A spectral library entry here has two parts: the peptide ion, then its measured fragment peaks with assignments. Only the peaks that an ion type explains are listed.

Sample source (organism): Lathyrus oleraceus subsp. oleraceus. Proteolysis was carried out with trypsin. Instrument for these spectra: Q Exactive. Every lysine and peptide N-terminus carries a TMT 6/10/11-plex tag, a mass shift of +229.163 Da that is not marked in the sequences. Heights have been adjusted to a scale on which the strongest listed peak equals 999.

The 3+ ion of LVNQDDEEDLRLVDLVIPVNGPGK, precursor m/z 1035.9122
169.13:71 PV-CO internal
197.13:40 PV internal
201.12:30 DL-CO internal
229.12:59 DL internal
230.17:999 whole tag
315.26:299 a1
328.19:40 LVD internal
343.25:521 b1
368.19:74 PVNG internal
376.28:167 y1
414.33:48 a2
433.30:32 y2
442.32:226 b2
530.35:303 y3
556.37:109 b3
587.37:433 y4
684.39:88 y5-NH3
701.41:261 y5
799.45:169 b5
880.51:111 y7-NH3
897.54:566 y7
914.48:195 b6
942.48:72 b14²⁺
1010.62:82 y8
1043.52:52 b7
1172.57:83 b8
1287.60:324 b9
1556.77:100 b11
1819.14:289 y15
1865.93:85 b14-H2O
1883.96:476 b14
1997.05:178 b15
Estimated probability: 99%